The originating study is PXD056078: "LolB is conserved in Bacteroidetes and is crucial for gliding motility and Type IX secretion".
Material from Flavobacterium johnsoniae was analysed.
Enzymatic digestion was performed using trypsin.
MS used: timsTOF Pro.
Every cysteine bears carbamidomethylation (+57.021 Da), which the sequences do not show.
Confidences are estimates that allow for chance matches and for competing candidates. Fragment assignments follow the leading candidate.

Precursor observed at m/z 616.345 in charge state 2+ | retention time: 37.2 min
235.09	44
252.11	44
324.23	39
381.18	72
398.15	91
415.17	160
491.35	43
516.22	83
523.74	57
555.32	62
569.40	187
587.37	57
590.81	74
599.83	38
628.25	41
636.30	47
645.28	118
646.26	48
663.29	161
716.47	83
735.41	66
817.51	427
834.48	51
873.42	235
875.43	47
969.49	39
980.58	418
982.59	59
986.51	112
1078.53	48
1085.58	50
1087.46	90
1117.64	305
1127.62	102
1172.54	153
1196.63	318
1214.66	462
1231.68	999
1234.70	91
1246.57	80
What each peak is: 569.40 = y5; 716.47 = y6; 817.51 = y7; 980.58 = y8; 1117.64 = y9; 252.11 = b2; 415.17 = b3; 516.22 = b4; 663.29 = b5; 873.42 = b7; 986.51 = b8; 1085.58 = b9; 235.09 = b2-NH3; 398.15 = b3-NH3; 645.28 = b5-H2O; 646.26 = b5-NH3; 969.49 = b8-NH3; 1231.68 = precursor; 324.23 = int PIL
Candidate peptides:
1) NHYTFPILVK - 0.99
Formula: C60H90N14O14; Share of listed intensity explained: 64%; Bonds covered: 8 of 9; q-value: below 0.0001; Measured neutral mass: 1230.675 Da; Residues whose order the peaks leave open: P6-I7